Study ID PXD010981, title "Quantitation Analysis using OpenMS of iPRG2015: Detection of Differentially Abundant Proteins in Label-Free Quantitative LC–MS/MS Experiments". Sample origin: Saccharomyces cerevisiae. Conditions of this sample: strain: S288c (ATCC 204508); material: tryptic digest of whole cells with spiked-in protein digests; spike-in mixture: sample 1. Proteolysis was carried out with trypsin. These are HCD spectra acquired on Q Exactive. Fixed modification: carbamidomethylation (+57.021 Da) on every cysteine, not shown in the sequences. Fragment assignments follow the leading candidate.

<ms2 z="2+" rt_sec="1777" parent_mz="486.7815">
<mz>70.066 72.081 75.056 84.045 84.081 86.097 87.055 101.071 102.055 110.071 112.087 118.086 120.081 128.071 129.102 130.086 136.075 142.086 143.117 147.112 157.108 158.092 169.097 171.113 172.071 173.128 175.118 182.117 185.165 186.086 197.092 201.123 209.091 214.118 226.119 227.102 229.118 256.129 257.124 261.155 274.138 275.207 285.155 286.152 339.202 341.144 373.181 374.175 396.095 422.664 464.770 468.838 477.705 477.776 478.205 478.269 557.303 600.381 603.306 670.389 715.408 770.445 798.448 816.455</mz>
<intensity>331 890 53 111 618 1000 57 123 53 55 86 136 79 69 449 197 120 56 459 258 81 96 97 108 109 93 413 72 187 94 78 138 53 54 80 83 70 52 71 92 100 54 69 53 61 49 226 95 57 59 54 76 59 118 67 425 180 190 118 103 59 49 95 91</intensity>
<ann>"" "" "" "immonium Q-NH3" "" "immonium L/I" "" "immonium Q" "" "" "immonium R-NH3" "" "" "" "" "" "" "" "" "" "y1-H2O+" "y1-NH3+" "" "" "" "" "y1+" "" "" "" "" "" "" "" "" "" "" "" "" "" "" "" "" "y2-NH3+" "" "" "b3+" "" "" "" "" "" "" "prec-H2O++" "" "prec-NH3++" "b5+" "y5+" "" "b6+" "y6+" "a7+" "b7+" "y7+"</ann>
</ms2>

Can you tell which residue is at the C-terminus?
That is arginine (R).

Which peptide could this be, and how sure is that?
RTDIALQR (0.99)

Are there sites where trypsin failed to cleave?
1, namely after R1.